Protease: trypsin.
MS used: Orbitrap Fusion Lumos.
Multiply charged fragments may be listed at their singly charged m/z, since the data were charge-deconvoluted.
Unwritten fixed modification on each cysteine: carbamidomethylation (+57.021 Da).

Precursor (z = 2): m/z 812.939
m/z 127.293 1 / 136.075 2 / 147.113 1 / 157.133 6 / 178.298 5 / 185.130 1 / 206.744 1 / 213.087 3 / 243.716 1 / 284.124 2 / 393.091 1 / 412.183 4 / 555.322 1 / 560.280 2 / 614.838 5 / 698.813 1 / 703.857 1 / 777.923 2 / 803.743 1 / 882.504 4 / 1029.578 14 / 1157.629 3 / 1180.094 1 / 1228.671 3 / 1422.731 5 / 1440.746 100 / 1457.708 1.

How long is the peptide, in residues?
The peptide is 15 residues long.

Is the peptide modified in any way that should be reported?
No reportable modification.

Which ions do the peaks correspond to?
147.113	y1 +K
555.322	y5
882.504	y8 +EVV
1029.578	y9 +F
1157.629	y10 +Q
1228.671	y11 +A
614.838	y11^2+
1440.746	y13 +PD
185.130	b2 +AL
1422.731	y13-18
157.133	a2
213.087	int(PD)
284.124	int(PDA)
412.183	int(PDAQ)

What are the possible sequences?
ALPDAQFEVVHSLAK (very strong)

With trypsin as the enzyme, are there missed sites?
No missed cleavages.